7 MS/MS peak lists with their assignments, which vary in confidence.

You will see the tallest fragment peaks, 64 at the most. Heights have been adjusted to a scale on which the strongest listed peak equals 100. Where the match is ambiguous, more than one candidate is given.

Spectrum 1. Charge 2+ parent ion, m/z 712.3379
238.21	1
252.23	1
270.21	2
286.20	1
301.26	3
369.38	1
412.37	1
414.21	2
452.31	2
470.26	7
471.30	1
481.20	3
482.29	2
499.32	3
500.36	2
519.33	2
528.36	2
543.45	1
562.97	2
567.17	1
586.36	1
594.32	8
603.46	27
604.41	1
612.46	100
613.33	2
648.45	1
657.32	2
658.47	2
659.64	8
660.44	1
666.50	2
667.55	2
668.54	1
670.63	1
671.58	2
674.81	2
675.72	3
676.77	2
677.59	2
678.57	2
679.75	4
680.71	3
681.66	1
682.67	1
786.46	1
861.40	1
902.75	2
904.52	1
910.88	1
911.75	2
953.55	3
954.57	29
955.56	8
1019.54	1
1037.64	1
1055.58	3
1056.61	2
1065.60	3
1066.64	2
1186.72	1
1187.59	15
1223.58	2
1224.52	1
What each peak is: 657.32 [y6] | 954.57 [y9 +PAE] | 1055.58 [y10 +T] | 528.36 [y10²⁺] | 1223.58 [y12 +PA] | 612.46 [y12²⁺] | 470.26 [b5] | 603.46 [y12-H2O²⁺] | 270.21 [a3] | 471.30 [b5 iso1] | 955.56 [y9 iso1] | 1056.61 [y10 iso1] | 1224.52 [y12 iso1]
Best candidate: AEPATPAEAAQSDR(+10)
ID confidence: 0.99
Elemental formula: C51[13C]6H92N14[15N]4O24 | Monoisotopic mass: 1422.6615 Da | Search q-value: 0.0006 | Precursor neutral mass: 1422.661 Da | Order not shown by the fragments: A1-E2, P3-A4, P6-E8, A9-R14

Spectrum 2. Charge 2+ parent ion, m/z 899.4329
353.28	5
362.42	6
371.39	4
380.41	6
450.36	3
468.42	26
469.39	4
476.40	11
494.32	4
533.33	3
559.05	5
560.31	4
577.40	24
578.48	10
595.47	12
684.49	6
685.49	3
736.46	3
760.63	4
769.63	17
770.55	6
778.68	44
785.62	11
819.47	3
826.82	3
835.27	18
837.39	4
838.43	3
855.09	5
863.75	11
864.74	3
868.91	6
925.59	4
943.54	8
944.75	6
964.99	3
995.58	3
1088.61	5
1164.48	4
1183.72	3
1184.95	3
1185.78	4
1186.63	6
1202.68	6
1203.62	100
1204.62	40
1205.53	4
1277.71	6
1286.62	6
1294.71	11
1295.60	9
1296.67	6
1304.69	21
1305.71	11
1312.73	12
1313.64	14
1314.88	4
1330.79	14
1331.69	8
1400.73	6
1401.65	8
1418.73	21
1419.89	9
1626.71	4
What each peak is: 371.39 [y3 +SEK(+8)] | 468.42 [y4 +P] | 684.49 [y6 +SE] | 785.62 [y7 +T] | 943.54 [y9 +GT] | 1203.62 [y11 +PY] | 1304.69 [y12 +T] | 1418.73 [y13 +N] | 778.68 [y14²⁺ +H] | 835.27 [y15²⁺ +L] | 380.41 [b3 +ELH] | 494.32 [b4 +N] | 595.47 [b5 +T] | 1330.79 [b12] | 353.28 [y3-H2O] | 450.36 [y4-H2O] | 925.59 [y9-H2O] | 1088.61 [y10-H2O] | 1185.78 [y11-H2O] | 1186.63 [y11-NH3] | 1286.62 [y12-H2O] | 1400.73 [y13-H2O] | 1401.65 [y13-NH3] | 769.63 [y14-H2O²⁺] | 362.42 [b3-H2O] | 476.40 [b4-H2O] | 577.40 [b5-H2O] | 837.39 [b7-H2O] | 995.58 [b9-H2O] | 1183.72 [b11-H2O] | 1312.73 [b12-H2O] | 1313.64 [b12-NH3] | 1626.71 [b15-NH3] | 469.39 [y4 iso1] | 685.49 [y6 iso1] | 1204.62 [y11 iso1] | 1305.71 [y12 iso1] | 1331.69 [b12 iso1] | 1419.89 [y13 iso1]
Best candidate: ELHNTPYGTTSEPSEK(+8)
ID confidence: 0.99
Elemental formula: C70[13C]6H116N18[15N]2O30 | Monoisotopic mass: 1796.8308 Da | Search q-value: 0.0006 | Precursor neutral mass: 1796.851 Da | Order not shown by the fragments: P6-Y7, G8-T9, S11-E12, S14-K16

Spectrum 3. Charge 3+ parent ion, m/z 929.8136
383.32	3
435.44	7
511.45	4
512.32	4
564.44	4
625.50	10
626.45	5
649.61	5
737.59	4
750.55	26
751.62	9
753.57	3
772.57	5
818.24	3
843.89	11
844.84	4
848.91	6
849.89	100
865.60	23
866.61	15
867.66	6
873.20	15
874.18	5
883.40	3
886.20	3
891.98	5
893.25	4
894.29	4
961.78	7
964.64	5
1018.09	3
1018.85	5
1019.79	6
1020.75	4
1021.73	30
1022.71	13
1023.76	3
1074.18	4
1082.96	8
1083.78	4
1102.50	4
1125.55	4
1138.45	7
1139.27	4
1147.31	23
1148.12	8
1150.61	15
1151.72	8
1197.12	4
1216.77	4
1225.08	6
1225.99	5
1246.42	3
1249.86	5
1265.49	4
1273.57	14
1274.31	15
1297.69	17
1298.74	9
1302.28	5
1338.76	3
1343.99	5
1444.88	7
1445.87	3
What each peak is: 435.44 [y3 +HIR(+10)] | 564.44 [y4 +E] | 750.55 [y5 +W] | 865.60 [y6 +D] | 964.64 [y7 +V] | 1021.73 [y8 +G] | 511.45 [y8²⁺] | 1150.61 [y9 +E] | 1297.69 [y10 +F] | 1444.88 [y11 +F] | 961.78 [y15²⁺] | 1018.09 [y16²⁺ +I] | 1082.96 [y17²⁺ +E] | 1147.31 [y18²⁺ +E] | 1273.57 [y21²⁺ +PGV] | 849.89 [y21³⁺] | 753.57 [b8] | 1343.99 [b13] | 1019.79 [b19²⁺] | 1302.28 [b23²⁺] | 843.89 [y21-H2O³⁺ or y21-NH3³⁺] | 751.62 [y5 iso1] | 1022.71 [y8 iso1] | 1151.72 [y9 iso1] | 1298.74 [y10 iso1] | 1445.87 [y11 iso1]
Best candidate: IGAPGVEEIK(+8)NNLFFEGVDWEHIR(+10)
ID confidence: 0.99
Elemental formula: C115[13C]12H189N27[15N]6O37 | Monoisotopic mass: 2786.4147 Da | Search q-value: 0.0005 | Precursor neutral mass: 2786.419 Da | Order not shown by the fragments: I1-A3, P4-V6, K10-L13, H22-I23

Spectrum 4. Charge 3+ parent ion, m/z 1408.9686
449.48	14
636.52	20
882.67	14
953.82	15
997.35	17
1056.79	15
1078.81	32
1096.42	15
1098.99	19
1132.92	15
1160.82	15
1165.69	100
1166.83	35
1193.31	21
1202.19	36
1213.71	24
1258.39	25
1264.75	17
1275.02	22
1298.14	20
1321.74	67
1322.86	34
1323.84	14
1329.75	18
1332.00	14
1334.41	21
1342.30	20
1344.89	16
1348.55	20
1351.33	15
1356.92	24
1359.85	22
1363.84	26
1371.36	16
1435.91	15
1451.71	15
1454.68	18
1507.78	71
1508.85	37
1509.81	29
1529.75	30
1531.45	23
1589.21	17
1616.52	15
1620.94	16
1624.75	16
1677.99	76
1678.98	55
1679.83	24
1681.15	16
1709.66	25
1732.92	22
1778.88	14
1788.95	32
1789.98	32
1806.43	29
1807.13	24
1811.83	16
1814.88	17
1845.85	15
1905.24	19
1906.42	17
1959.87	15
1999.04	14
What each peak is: 449.48 [y3 +FFK(+8)] | 1165.69 [y10] | 1264.75 [y11 +V] | 1321.74 [y12 +G] | 1507.78 [y14 +GE] | 1620.94 [y15 +L] | 1677.99 [y16 +G] | 882.67 [b8] | 1213.71 [b11 +DSE] | 1529.75 [b14 +SDN] | 1845.85 [b17 +SDN] | 1959.87 [b18 +N] | 1275.02 [b23²⁺] | 1359.85 [b25²⁺ +GL] | 1624.75 [b31²⁺] | 1788.95 [y17-NH3] | 1078.81 [y9 or b20-H2O²⁺] | 1166.83 [y10 iso1] | 1322.86 [y12 iso1] | 1508.85 [y14 iso1] | 1678.98 [y16 iso1] | 1789.98 [y17-NH3 iso1]
Best candidate: DYGPR(+10)PDADSESDNSDNNTIFVQGLGEGVSTDQVGEFFK(+8)
ID confidence: 0.90
Elemental formula: C167[13C]12H264N42[15N]6O70 | Monoisotopic mass: 4223.8799 Da | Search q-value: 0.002 | Precursor neutral mass: 4223.884 Da | Order not shown by the fragments: D1-A8, D9-E11, S12-N14, S15-N17, T19-Q23, G26-E27, S30-T31, D32-E36, F37-K39

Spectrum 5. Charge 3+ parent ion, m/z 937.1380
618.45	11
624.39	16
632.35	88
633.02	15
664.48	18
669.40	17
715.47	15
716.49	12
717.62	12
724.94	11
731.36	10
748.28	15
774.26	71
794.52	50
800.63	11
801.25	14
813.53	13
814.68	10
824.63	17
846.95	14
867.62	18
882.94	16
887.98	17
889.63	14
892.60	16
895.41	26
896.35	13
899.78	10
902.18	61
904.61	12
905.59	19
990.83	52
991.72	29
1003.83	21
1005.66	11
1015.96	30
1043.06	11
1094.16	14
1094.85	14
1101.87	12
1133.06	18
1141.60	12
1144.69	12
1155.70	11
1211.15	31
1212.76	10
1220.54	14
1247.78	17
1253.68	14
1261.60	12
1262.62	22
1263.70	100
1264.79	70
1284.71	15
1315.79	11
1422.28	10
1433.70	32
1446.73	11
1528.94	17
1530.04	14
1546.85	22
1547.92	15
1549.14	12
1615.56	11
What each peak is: 889.63 [y7] | 1263.70 [y10 +PYN] | 990.83 [y17²⁺] | 1211.15 [y22²⁺] | 1262.62 [b13] | 1546.85 [b16 +GQV] | 1220.54 [b23²⁺] | 1284.71 [b24²⁺ +E] | 715.47 [b15-H2O²⁺ or a8] | 774.26 [b16²⁺ or y13²⁺] | 1264.79 [y10 iso1]
Best candidate: TSSISGPLSPAYTGQVPYNYNQLEGR(+10)
ID confidence: 0.90
Elemental formula: C117[13C]6H187N29[15N]4O42 | Monoisotopic mass: 2808.3594 Da | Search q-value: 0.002 | Precursor neutral mass: 2808.392 Da | Order not shown by the fragments: T1-I4, S5-S9, P10-T13, G14-V16, P17-N19, Y20-L23, G25-R26

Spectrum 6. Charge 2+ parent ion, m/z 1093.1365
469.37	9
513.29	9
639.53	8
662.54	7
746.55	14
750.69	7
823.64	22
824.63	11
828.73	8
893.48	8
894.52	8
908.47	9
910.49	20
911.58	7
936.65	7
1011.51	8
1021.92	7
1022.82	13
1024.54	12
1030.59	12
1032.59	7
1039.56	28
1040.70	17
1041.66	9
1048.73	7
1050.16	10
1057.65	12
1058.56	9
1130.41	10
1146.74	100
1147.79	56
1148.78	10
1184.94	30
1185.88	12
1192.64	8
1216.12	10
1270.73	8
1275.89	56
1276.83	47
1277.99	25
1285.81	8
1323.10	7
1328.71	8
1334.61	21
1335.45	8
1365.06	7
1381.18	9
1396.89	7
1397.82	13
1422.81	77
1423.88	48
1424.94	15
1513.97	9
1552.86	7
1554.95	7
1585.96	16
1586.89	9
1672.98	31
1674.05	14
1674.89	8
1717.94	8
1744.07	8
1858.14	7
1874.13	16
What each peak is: 469.37 [y5] | 639.53 [y7 +AV] | 823.64 [y9 +LA] | 936.65 [y10 +I] | 1146.74 [y12 +PL] | 1275.89 [y13 +E] | 1422.81 [y14 +F] | 1585.96 [y15 +Y] | 1672.98 [y16 +S] | 1744.07 [y17 +A] | 513.29 [b5] | 910.49 [b8 +SYF] | 1039.56 [b9 +E] | 1032.59 [y11-NH3] | 746.55 [b7-NH3] | 893.48 [b8-NH3] | 1011.51 [a9] | 824.63 [y9 iso1] | 911.58 [b8 iso1] | 1040.70 [b9 iso1] | 1147.79 [y12 iso1] | 1276.83 [y13 iso1] | 1423.88 [y14 iso1] | 1586.89 [y15 iso1] | 1674.05 [y16 iso1]
Best candidate: VTQLASYFEPLILAAVGVASK(+8)
ID confidence: 0.99
Elemental formula: C96[13C]6H165N21[15N]2O29 | Monoisotopic mass: 2184.2286 Da | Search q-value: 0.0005 | Precursor neutral mass: 2184.258 Da | Order not shown by the fragments: V1-L4, P10-L11, L13-A14, A15-V16, G17-K21

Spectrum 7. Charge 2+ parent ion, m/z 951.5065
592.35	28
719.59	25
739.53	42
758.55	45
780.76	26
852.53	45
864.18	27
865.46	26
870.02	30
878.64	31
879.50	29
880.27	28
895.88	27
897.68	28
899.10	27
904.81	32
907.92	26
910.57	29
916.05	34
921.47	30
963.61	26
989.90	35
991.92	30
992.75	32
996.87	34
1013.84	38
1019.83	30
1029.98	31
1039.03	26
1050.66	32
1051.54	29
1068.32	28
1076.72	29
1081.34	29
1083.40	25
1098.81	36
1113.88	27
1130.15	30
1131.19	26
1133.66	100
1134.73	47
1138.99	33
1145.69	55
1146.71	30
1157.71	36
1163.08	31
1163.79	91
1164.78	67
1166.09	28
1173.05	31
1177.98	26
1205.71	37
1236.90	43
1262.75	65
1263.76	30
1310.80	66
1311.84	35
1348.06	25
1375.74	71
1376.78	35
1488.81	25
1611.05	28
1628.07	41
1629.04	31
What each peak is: 592.35 [y5] | 739.53 [y6 +F] | 852.53 [y7 +L] | 1133.66 [y9 +H(cam)S] | 1262.75 [y10 +E] | 1375.74 [y11 +L] | 1488.81 [y12 +I] | 780.76 [y13²⁺ +A] | 916.05 [y16²⁺ +SLA] | 963.61 [b9] | 1050.66 [b10 +S] | 1163.79 [b11 +L] | 1310.80 [b12 +F] | 1628.07 [b15 +STE] | 1145.69 [b11-H2O] | 1134.73 [y9 iso1] | 1146.71 [b11-H2O iso1] | 1164.78 [b11 iso1] | 1263.76 [y10 iso1] | 1311.84 [b12 iso1] | 1376.78 [y11 iso1] | 1629.04 [b15 iso1]
Best candidate: ASLAAILEH(cam)SLFSTEQK
ID confidence: 0.65
Not ruled out: ASLAAILE(cam)HSLFSTEQK - 0.05
Precursor neutral mass: 1900.998 Da

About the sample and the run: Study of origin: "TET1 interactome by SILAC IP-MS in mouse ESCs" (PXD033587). Biological source: Mus musculus. The study asks whether TET1 has catalytic activity-independent functions at bivalent genes in mouse embryonic stem cells by mapping its protein interactome. FLAG-tagged TET1 immunoprecipitates were compared with empty-vector immunoprecipitates by SILAC, in two label-swapped biological replicates. FLAG immunoprecipitation, SDS elution, SDS-PAGE with 5-7 gel slices per lane, trypsin digestion; nano reverse-phase C18 LC, LTQ-Orbitrap Velos with CID; SILAC light versus heavy (Lys6 or Lys8/Arg10) label swap. Experimental condition: material: embryonic stem cells; silac mix: empty vector IP (light) vs Tet1 FLAG IP (heavy). Enzyme used for proteolysis: trypsin. MS instrument: LTQ Orbitrap Velos | fragmentation: CID. Expect fragment mass errors of up to 0.5 m/z.